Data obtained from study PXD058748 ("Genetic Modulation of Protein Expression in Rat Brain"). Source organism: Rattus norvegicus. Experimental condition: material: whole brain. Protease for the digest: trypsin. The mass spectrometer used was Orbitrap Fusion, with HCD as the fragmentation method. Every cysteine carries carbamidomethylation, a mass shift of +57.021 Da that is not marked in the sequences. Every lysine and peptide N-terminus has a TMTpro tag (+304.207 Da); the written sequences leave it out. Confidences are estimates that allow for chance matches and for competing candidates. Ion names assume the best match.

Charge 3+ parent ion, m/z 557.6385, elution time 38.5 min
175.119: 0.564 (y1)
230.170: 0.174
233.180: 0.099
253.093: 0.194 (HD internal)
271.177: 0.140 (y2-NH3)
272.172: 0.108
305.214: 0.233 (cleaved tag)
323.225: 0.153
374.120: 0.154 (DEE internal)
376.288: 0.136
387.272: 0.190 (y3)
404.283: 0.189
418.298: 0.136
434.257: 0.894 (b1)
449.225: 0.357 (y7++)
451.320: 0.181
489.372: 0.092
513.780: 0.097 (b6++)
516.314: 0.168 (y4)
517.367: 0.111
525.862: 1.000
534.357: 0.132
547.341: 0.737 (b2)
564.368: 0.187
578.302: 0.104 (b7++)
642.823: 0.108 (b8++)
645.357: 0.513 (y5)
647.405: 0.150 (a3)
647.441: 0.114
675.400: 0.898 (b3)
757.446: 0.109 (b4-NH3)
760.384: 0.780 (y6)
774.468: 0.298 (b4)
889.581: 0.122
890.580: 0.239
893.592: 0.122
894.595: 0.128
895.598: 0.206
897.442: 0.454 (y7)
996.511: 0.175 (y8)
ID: ELQVHDEEVLR
Reliability: secure
Modified residues: only the fixed ones; Molecular formula: C66[13C]7H120N18[15N]2O24; Theoretical neutral mass: 1669.8960 Da; Mass error: -1.4 ppm; Explained intensity: 67%; Bond coverage: 9 of 10; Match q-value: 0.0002; Organism: Rattus norvegicus; Precursor neutral mass: 1669.894 Da